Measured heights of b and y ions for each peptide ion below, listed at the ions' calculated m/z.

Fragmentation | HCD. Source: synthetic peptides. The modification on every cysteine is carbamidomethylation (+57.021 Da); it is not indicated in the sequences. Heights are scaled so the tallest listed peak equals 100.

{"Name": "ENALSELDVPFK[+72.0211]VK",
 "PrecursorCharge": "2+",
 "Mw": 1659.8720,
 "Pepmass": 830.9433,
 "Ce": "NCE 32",
 "peak_list": [[147.1128,21,"y1"],[244.0928,61,"b2"],[246.1812,6,"y2"],[315.1299,67,"b3"],[428.2140,5,"b4"],[515.2460,2,"b5"],[644.2886,10,"b6"],[690.4185,100,"y5"],[757.3727,7,"b7"],[789.4869,3,"y6"],[904.5139,13,"y7"],[1017.5979,4,"y8"],[1068.5208,8,"b10"],[1146.6405,13,"y9"],[1233.6725,29,"y10"],[1346.7566,15,"y11"]]}

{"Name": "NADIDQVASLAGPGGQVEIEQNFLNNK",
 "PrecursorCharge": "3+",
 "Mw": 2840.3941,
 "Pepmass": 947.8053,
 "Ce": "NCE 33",
 "peak_list": [[147.1128,49,"y1"],[186.0873,70,"b2"],[261.1557,56,"y2"],[301.1143,69,"b3"],[375.1987,100,"y3"],[375.2007,100,"y6(2+)"],[414.1983,52,"b4"],[488.2827,73,"y4"],[529.2253,16,"b5"],[635.3511,91,"y5"],[657.2839,24,"b6"],[749.3940,45,"y6"],[827.3893,18,"b8"],[877.4526,42,"y7"],[1006.4952,70,"y8"],[1119.5793,67,"y9"],[1248.6219,89,"y10"],[1347.6903,60,"y11"]]}

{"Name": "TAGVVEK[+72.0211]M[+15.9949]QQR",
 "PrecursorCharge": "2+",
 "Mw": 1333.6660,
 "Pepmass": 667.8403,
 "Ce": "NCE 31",
 "peak_list": [[173.0921,37,"b2"],[175.1190,24,"y1"],[230.1135,90,"b3"],[303.1775,19,"y2"],[329.1819,53,"b4"],[389.6974,3,"y5(2+)"],[431.2361,8,"y3"],[454.2187,6,"y6(2+)"],[503.7529,13,"y7(2+)"],[553.2872,1,"y8(2+)"],[557.2930,1,"b6"],[578.2715,26,"y4"],[581.7979,14,"y9(2+)"],[757.4091,4,"b7"],[778.3876,38,"y5"],[907.4302,46,"y6"],[1006.4986,100,"y7"],[1105.5670,11,"y8"],[1162.5885,18,"y9"]]}

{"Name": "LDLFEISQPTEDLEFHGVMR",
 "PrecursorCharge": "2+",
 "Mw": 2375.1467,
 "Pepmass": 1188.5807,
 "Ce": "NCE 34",
 "peak_list": [[175.1190,71,"y1"],[229.1183,22,"b2"],[342.2024,30,"b3"],[599.3082,15,"y5"],[746.3766,24,"y6"],[988.5033,24,"y8"],[1103.5303,20,"y9"],[1430.6732,100,"y12"],[1645.7639,23,"y14"]]}

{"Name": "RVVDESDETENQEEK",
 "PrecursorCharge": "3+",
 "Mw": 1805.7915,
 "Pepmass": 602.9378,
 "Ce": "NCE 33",
 "peak_list": [[147.1128,100,"y1"],[276.1554,34,"y2"],[470.2722,76,"b4"],[599.3148,34,"b5"],[647.2995,58,"y5"],[686.3468,38,"b6"],[801.3737,79,"b7"],[877.3898,66,"y7"]]}

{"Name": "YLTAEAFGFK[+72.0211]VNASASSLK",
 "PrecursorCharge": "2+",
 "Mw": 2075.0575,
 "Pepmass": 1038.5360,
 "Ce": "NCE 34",
 "peak_list": [[147.1128,71,"y1"],[260.1969,62,"y2"],[277.1547,51,"b2"],[592.3301,61,"y6"],[663.3672,40,"y7"],[777.4101,41,"y8"],[876.4785,89,"y9"],[1076.5946,57,"y10"],[1280.6844,100,"y12"],[1427.7529,90,"y13"]]}

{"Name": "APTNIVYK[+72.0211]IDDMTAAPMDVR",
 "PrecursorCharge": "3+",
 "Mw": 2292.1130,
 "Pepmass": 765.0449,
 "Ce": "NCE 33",
 "peak_list": [[169.0972,12,"b2"],[175.1190,100,"y1"],[270.1448,10,"b3"],[274.1874,36,"y2"],[309.1574,10,"y5(2+)"],[384.1878,10,"b4"],[596.3402,17,"b6"],[617.3076,15,"y5"],[688.3447,14,"y6"],[759.3818,15,"y7"],[959.5197,9,"b8"],[991.4700,15,"y9"]]}